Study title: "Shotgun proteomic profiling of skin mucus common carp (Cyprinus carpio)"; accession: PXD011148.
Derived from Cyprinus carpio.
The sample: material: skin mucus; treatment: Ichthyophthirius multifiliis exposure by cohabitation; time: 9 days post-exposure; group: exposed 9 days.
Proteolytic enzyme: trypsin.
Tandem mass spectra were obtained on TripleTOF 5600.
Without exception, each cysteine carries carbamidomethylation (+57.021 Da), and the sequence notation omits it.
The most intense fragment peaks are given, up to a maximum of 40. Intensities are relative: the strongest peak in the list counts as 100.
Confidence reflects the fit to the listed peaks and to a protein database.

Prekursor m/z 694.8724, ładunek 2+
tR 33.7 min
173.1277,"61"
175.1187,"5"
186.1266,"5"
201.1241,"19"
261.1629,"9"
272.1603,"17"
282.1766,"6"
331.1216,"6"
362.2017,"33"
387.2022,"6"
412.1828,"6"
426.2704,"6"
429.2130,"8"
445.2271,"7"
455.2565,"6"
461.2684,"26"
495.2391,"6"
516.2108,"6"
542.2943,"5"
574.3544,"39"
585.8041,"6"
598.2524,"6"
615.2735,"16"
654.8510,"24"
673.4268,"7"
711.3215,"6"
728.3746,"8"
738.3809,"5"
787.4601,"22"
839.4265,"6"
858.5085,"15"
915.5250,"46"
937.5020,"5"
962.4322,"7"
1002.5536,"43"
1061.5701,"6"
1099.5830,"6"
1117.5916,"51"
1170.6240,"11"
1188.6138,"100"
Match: SIADSGANVIVTGGK, confident
Modifications: none | Elemental formula: C58H101N17O22 | Theoretical neutral mass: 1387.7307 Da | Share of listed intensity explained: 76% | Stretches of unproven order: S1-I2, T12-K15
Identified fragments: y4 = 362.20, y5 +V = 461.27, y6 +I = 574.35, y7 +V = 673.43, y8 +N = 787.46, y9 +A = 858.51, y10 +G = 915.53, y11 +S = 1002.55, y12 +D = 1117.59, y13 +A = 1188.61, b2 +SI = 201.12, b3 +A = 272.16, y12-H2O = 1099.58, y13-H2O = 1170.62, y13-H2O++ = 585.80, a2 = 173.13, internal ADSG = 331.12, internal NVIV = 426.27